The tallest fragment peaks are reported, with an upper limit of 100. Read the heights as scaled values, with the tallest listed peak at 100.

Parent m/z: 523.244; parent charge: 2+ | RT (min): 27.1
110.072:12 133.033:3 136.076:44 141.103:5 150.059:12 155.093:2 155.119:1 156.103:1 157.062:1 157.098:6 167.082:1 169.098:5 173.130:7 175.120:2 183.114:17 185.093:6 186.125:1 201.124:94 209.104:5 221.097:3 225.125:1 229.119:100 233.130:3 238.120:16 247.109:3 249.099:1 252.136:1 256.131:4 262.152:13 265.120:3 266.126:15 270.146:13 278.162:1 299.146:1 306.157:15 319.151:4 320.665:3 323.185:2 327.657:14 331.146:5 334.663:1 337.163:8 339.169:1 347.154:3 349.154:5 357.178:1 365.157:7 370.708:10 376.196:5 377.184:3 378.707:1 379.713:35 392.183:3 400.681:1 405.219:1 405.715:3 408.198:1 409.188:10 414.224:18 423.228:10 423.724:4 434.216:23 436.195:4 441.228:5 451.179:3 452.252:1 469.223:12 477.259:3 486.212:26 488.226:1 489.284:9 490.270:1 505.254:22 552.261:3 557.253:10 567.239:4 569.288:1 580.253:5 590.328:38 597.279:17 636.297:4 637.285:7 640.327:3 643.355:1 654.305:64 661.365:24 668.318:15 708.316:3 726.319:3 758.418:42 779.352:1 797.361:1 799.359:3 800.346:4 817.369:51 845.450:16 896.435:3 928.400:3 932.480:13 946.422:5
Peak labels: imm H 110.072 | imm Y 136.076 | internal PA-CO 141.103 | y1 150.059 | internal PA 169.098 | a2 201.124 | internal AH 209.104 | y2 221.097 | b2 229.119 | internal HQ 266.126 | internal PAH 306.157 | y6^2 327.657 | y3-H2O 331.146 | internal AHQ 337.163 | y3 349.154 | b3 392.183 | internal AHQA 408.198 | y7^2 409.188 | internal PAHQ 434.216 | internal YPAH 469.223 | y4 486.212 | internal PAHQA 505.254 | y5 557.253 | y6-NH3 637.285 | y6 654.305 | y7-NH3 800.346 | y7 817.369 | b8 896.435 | y8-H2O 928.400
Ranking:
1. VEYPAHQAM | firm
Modified residues: none; Calculated monoisotopic mass: 1044.4699 Da; Explained intensity: 56%; Bond coverage: 7 of 8; Taxon: Homo sapiens; Residues whose order the peaks leave open: V1-E2

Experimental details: This sample is of Homo sapiens origin. The experiment used HCD for fragmentation.